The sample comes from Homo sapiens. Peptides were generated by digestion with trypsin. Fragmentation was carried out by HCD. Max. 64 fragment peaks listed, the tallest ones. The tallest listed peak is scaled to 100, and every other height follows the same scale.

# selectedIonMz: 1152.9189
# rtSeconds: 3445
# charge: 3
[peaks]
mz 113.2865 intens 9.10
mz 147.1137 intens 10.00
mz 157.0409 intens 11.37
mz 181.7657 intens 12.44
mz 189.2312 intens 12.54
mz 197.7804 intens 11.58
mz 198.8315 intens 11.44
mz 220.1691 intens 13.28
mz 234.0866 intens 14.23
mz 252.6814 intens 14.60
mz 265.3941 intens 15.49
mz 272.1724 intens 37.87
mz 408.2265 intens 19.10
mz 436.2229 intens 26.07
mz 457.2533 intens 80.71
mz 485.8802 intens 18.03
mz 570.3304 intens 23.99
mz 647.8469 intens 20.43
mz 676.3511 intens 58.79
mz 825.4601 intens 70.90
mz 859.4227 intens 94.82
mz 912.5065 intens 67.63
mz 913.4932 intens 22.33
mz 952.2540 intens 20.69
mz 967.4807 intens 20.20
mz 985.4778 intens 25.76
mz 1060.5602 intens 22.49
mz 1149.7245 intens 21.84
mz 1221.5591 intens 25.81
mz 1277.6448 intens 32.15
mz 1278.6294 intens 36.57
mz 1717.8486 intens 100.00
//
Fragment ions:
272.1724 → y2+
457.2533 → y4+
570.3304 → y5+
825.4601 → y8+
912.5065 → y9+
1277.6448 → y12+
1717.8486 → y17+
859.4227 → y17++
985.4778 → b9+
436.2229 → b4-NH3+
967.4807 → b9-H2O+
Sequences that fit: {"QPNISVMQSPLVGVTSTPGTGQSMFSPASIGQPR": 0.60, "something unlisted": 0.40}
Neutral mass: 3455.735 Da